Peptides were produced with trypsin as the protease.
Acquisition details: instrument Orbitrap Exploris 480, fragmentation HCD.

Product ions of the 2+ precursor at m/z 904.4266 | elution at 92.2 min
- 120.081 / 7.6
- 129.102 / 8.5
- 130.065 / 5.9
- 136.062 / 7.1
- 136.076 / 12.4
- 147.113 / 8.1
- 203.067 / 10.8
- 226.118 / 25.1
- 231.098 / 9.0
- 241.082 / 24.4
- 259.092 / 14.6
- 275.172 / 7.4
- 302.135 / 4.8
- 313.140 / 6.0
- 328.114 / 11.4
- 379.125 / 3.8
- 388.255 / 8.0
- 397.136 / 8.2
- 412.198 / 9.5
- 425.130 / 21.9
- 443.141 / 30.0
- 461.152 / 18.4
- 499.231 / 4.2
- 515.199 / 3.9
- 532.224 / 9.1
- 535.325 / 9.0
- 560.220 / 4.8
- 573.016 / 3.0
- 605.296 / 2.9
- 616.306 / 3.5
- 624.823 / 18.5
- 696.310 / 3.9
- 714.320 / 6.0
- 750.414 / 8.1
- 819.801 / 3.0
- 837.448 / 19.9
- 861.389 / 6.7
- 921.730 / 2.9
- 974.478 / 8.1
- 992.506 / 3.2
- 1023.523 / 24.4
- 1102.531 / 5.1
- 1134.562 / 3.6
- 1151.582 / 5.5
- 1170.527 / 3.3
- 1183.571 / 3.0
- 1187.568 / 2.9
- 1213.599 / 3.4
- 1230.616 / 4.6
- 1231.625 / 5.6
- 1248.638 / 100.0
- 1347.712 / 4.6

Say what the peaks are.
y1	147.113
y2	275.172
y3	388.255
y4	535.325
y6	750.414
y7	837.448
y8	1023.523
y9	1151.582
y10	1248.638
y10++	624.823
y11	1347.712
b2	259.092
b4	461.152
b5	560.220
y1-H2O	129.102
y9-NH3	1134.562
y10-NH3++	616.306
b2-H2O	241.082
b3-H2O	328.114
b4-H2O	443.141
a2	231.098
a5	532.224
int. SD	203.067
int. PQ	226.118
int. SDV	302.135
int. PQW	412.198
int. PQWS	499.231
int. PQWSSQ	714.320
imm(F)	120.081

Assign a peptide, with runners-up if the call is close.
{"EESDVPQWSSQFLQK": 0.99}

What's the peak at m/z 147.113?
The signal at m/z 147.113 corresponds to y1, namely the last residue (K), charge 1+.

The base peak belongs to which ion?
You are looking at y10 at m/z 1248.638, which corresponds to the last 10 residues (PQWSSQFLQK), charge 1+.